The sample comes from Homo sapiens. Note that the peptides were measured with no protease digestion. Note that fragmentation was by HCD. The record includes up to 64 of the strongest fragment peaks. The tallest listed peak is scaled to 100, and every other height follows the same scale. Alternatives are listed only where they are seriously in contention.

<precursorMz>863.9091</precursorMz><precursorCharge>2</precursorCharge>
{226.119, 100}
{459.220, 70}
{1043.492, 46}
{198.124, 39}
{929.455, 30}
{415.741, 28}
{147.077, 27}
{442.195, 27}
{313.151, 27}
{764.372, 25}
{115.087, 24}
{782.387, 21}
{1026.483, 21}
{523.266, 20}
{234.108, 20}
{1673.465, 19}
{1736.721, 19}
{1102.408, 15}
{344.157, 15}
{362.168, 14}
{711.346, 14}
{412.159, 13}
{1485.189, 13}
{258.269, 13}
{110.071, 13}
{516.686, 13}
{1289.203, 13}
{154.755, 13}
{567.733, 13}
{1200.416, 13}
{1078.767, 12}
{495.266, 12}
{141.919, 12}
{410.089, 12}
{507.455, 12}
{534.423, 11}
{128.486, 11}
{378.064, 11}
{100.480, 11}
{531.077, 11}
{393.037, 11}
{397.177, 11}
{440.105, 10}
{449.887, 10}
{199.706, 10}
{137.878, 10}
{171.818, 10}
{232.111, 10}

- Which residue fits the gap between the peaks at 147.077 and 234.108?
  The gap is 87.031, which matches serine (S), residue mass 87.032.

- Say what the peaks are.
  147.08 y1; 234.11 y2; 362.17 y3; 459.22 y4; 523.27 b5; 711.35 b7; 782.39 b8; 929.46 b9; 1043.49 b10; 344.16 y3-H2O; 442.20 y4-NH3; 764.37 b8-H2O; 1026.48 b10-NH3; 313.15 PQS internal; 110.07 H immonium

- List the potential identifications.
  ASLNHSTAFNPQPQSQ
Assignment confidence: 0.99

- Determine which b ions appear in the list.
  b5, b7, b8, b9 and b10.

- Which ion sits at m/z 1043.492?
  The ion at m/z 1043.492 is b10, corresponding to the first 10 residues (ASLNHSTAFN), charge 1+.

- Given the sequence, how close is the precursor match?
  Computed m/z 863.9108, giving -2.0 ppm error.